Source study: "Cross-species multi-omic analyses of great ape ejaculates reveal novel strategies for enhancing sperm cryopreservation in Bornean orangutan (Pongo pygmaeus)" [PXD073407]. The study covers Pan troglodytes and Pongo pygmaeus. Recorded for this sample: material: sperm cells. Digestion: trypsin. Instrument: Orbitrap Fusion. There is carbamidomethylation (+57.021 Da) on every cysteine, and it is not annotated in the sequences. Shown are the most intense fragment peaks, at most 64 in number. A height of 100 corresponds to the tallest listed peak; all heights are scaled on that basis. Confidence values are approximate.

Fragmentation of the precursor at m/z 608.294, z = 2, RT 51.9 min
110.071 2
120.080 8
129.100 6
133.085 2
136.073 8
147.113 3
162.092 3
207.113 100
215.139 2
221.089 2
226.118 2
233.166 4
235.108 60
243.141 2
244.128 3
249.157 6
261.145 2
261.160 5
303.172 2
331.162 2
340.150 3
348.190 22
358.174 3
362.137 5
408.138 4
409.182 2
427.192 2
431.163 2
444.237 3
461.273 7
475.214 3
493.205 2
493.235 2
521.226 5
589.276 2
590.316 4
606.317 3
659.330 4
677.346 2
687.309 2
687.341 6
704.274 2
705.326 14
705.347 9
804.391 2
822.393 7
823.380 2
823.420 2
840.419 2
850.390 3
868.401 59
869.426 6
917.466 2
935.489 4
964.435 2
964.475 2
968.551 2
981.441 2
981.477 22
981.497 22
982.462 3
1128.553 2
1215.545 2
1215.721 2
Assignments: 147.113 is y1 +K; 261.160 is y2 +N; 461.273 is y4 +LS; 590.316 is y5 +E; 705.347 is y6 +S[Formyl]; 981.497 is y8 +LY; 1128.553 is y9 +F; 235.108 is b2 +SF; 348.190 is b3 +L; 868.401 is b7; 244.128 is y2-NH3; 331.162 is y3-NH3; 444.237 is y4-NH3; 687.341 is y6-H2O; 964.475 is y8-NH3; 493.235 is b4-H2O; 850.390 is b7-H2O; 207.113 is a2; 840.419 is a7; 408.138 is internal YS[Formyl]E; 521.226 is internal LYS[Formyl]E; 120.080 is imm(F); 136.073 is imm(Y)
Best hit: SFLYS[Formyl]ELSNK
How sure: 90%
Theoretical neutral mass: 1214.5819 Da | Matched intensity: 70% | Neutral mass: 1214.573 Da | Residues whose order the peaks leave open: none